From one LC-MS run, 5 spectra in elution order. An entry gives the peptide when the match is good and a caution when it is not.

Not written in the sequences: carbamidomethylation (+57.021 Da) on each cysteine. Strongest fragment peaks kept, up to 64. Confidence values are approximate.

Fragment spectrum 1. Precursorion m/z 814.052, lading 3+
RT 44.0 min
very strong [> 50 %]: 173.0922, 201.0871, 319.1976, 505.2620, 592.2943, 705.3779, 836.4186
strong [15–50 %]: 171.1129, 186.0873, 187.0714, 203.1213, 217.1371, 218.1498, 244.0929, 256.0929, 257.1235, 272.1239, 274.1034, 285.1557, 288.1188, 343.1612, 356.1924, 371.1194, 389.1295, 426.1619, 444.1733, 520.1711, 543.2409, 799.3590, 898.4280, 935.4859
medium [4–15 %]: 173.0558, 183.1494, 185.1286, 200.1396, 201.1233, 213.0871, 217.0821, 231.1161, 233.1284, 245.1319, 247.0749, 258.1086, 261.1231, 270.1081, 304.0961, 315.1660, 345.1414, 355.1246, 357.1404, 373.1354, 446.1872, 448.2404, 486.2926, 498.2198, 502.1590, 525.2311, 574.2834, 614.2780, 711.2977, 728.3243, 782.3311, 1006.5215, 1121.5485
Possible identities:
#1 AEAGDVANAVM(+15.99)DGTDAVMLSGETAK picked at isotope +1 - highly likely, 90%
Modified residues: oxidation on M11
Bonds covered: 18 of 24
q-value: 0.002
Species: Vibrio anguillarum
Assigned peaks: y2 = 218.15; y3 = 319.20; y4 = 448.24; y5 = 505.26; y6 = 592.29; y7 = 705.38; y8 = 836.42; y9 = 935.49; y10 = 1006.52; y11 = 1121.55; b2 = 201.09; b3 = 272.12; b5 = 444.17; b6 = 543.24; b7 = 614.28; b8 = 728.32; b9 = 799.36; b10 = 898.43; y2-H2O = 200.14; y2-NH3 = 201.12; y6-H2O = 574.28; b5-H2O = 426.16; b6-H2O = 525.23; b8-NH3 = 711.30; b9-NH3 = 782.33; a2 = 173.09; int. VA = 171.11; int. GD = 173.06; int. AN = 186.09; int. DA = 187.07; int. VM-CO = 203.12; int. TD = 217.08; int. ML-CO = 217.14; int. VM = 231.12; int. AGD = 244.09; int. ML = 245.13; int. DGT-H2O = 256.09; int. ANA = 257.12; int. EAG = 258.11; int. TDA-H2O = 270.11; int. DGT = 274.10; int. VAN = 285.16; int. TDA = 288.12; int. AGDV = 343.16; int. GTDA = 345.14; int. VANA = 356.19; int. EAGD = 373.14; int. DGTD = 389.13

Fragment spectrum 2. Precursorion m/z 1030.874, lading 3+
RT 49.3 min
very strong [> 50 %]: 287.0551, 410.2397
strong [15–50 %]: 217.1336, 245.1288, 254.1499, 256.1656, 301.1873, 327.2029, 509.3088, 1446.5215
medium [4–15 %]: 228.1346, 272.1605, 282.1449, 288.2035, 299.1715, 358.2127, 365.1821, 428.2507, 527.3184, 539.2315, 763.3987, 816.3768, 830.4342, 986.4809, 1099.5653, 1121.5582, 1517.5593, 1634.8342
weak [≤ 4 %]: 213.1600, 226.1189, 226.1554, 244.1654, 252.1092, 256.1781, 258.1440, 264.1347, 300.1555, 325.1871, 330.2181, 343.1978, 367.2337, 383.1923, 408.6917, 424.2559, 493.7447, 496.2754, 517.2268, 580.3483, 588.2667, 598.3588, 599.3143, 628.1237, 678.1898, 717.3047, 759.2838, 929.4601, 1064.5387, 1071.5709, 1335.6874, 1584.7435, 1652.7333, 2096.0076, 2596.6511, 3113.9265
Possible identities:
#1 (+43.01)-AHHQAEVLGLPFLPTTTIGSFPQTSEIR - more likely than not, 70%
Assigned peaks: y2 = 288.20; y7 = 830.43; y9 = 1064.54; y10 = 1121.56; y12 = 1335.69; y15 = 1634.83; b2 = 252.11; b4 = 517.23; b5 = 588.27; b6 = 717.30; b7 = 816.38; b7²⁺ = 408.69; b8 = 929.46; b9 = 986.48; b9²⁺ = 493.74; b10 = 1099.57; a10 = 1071.57

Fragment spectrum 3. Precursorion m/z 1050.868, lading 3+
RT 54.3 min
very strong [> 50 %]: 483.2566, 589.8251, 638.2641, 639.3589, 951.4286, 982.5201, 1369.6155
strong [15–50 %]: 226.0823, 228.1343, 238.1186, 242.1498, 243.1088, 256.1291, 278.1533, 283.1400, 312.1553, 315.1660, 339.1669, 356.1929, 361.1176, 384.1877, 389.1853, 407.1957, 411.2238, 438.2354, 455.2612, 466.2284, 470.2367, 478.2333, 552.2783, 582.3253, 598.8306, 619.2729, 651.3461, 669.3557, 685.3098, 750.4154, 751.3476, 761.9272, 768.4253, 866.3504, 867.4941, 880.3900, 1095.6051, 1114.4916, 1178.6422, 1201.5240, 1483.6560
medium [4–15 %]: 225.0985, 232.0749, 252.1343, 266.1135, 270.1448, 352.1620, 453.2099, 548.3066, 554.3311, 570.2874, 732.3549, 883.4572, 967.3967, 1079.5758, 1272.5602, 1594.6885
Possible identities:
#1 VPTANVSVVDLTVNLQNP(+15.99)ASYAEICAEMK picked at isotope +1 - highly likely, 90%
Modified residues: oxidation on P18
Bonds covered: 17 of 28
Assigned peaks: y2 = 278.15; y3 = 407.20; y4 = 478.23; y5 = 638.26; y6 = 751.35; y7 = 880.39; y8 = 951.43; y9 = 1114.49; y10 = 1201.52; y11 = 1272.56; b5 = 483.26; b6 = 582.33; b7 = 669.36; b8 = 768.43; b9 = 867.49; b10 = 982.52; b11 = 1095.61; y3-H2O = 389.19; b5-NH3 = 466.23; b7-H2O = 651.35; b8-H2O = 750.42; b12-H2O = 1178.64; a5 = 455.26; a6 = 554.33; int. NL = 228.13; int. CA = 232.07; int. LQ = 242.15; int. QN = 243.11; int. PTA-H2O = 252.13; int. PTA = 270.14; int. TVN = 315.17; int. NLQ = 356.19; int. CAE = 361.12; int. PTAN = 384.19; int. NLQN = 470.24; int. PTANVS = 570.29

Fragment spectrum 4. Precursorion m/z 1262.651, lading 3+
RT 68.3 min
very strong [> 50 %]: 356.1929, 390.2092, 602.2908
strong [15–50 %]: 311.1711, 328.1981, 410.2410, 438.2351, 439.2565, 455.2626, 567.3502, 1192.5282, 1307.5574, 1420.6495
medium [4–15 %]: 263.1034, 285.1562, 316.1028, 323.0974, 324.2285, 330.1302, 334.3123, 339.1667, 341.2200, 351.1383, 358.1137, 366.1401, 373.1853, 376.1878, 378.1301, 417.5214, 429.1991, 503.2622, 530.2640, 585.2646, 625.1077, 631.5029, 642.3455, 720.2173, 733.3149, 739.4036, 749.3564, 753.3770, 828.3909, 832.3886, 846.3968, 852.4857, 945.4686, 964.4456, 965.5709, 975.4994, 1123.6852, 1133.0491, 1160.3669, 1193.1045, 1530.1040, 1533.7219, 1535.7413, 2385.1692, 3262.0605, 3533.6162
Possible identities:
#1 AGQVVDDFINQLVPLLDKGDIIIDGGNTNFPDTNR picked at isotope +2 - more likely than not, 80%
#2 AGQVVDDFIDQLVPLLDKGDIIIDGGNTNFPDTNR picked at isotope +1 - less likely, 5%
Assigned peaks (best match): y3 = 390.21; y5 = 602.29; y6 = 749.36; y8 = 964.45; y11 = 1192.53; y12 = 1307.56; y13 = 1420.65; y14 = 1533.72; y22 = 2385.17; y22²⁺ = 1193.10; b4 = 356.19; b5 = 455.26; b8 = 832.39; b9 = 945.47; y3-NH3 = 373.19; y5-NH3 = 585.26; b4-NH3 = 339.17; b5-NH3 = 438.24; a4 = 328.20; int. DF = 263.10; int. GQV = 285.16; int. PLL = 324.23; int. VDD = 330.13; int. QLV = 341.22; int. DFI = 376.19; int. DDF = 378.13; int. VVDD = 429.20; int. PLLD = 439.26; int. FINQ = 503.26; int. PLLDK = 567.35

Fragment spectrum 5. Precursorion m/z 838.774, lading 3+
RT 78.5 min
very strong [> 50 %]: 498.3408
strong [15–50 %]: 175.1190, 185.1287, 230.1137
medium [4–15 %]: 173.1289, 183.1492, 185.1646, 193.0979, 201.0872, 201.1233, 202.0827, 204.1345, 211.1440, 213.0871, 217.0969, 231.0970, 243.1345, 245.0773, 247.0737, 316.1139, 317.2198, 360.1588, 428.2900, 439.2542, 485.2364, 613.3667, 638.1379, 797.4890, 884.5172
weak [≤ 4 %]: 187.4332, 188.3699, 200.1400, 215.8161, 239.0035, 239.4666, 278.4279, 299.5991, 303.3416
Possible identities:
#1 ALANDPDILLMDEAFSALDPLIR picked at isotope +1 - highly likely, 90%
Modified residues: none
Bonds covered: 7 of 22
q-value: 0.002
Species: Vibrio anguillarum
Assigned peaks: y1 = 175.12; y4 = 498.34; y5 = 613.37; y7 = 797.49; y8 = 884.52; b2 = 185.13; b5 = 485.24; int. PL-CO = 183.15; int. EA = 201.09; int. PL = 211.14; int. DP = 213.09; int. DE = 245.08; int. MD = 247.07; int. DEA = 316.11; int. LMD = 360.16; int. PDIL = 439.25

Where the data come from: Sample organism: Vibrio anguillarum. Proteins were cut into peptides with trypsin. The instrument in this experiment was Q Exactive; ions were fragmented by HCD.